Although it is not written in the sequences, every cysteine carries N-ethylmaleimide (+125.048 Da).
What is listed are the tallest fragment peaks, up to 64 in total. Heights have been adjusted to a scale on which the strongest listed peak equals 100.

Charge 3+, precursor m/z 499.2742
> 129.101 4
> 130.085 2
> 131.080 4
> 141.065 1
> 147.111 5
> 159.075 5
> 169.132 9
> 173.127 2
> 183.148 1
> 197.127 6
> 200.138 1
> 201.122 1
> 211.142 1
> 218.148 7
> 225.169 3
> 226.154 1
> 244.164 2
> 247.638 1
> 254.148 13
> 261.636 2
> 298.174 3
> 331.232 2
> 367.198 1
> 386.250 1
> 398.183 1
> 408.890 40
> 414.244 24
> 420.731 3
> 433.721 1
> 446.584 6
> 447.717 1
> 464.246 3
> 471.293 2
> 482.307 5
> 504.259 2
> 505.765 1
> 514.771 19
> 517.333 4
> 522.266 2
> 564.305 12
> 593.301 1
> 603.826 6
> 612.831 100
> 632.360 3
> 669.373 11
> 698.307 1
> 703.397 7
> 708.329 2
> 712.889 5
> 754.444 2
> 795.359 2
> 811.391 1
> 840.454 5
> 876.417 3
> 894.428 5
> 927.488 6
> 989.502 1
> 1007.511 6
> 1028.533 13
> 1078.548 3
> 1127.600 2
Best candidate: ASLPVTSHADSVIAK
Probability correct: 99%
Alternative assignments: n/a
Modifications: none
Chemical formula: C65H110N18O22
Theoretical neutral mass: 1494.8042 Da
Explained intensity: 81%
Backbone bonds with an ion: 13 of 14
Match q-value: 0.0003
Measured neutral mass: 1494.801 Da
Matched peaks:
129.101  y1-H2O
130.085  y1-NH3
131.080  a2
141.065  b2-H2O
147.111  y1
159.075  b2
169.132  int(PV-CO)
183.148  int(LP-CO)
197.127  int(PV)
200.138  y2-H2O
201.122  y2-NH3
211.142  int(LP)
218.148  y2
244.164  a3
254.148  b3-H2O
298.174  int(SLP)
331.232  y3
408.890  y12^3
420.731  y8^2
446.584  y13^3
464.246  y9^2
505.765  y10-H2O^2
514.771  y10^2
517.333  y5
522.266  int(PVTSH)
564.305  y11^2
593.301  int(PVTSHA)
603.826  y12-H2O^2
612.831  y12^2
632.360  y6
669.373  y13^2
703.397  y7
712.889  y14^2
840.454  y8
927.488  y9
1028.533  y10
1127.600  y11

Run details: Organisms in this study: Yarrowia lipolytica and Rhodotorula toruloides. Sample conditions: strain: IFO0880; material: cells; method: label-free data-dependent acquisition, Orbitrap Fusion Lumos. The protease here was trypsin. Fragmentation by HCD.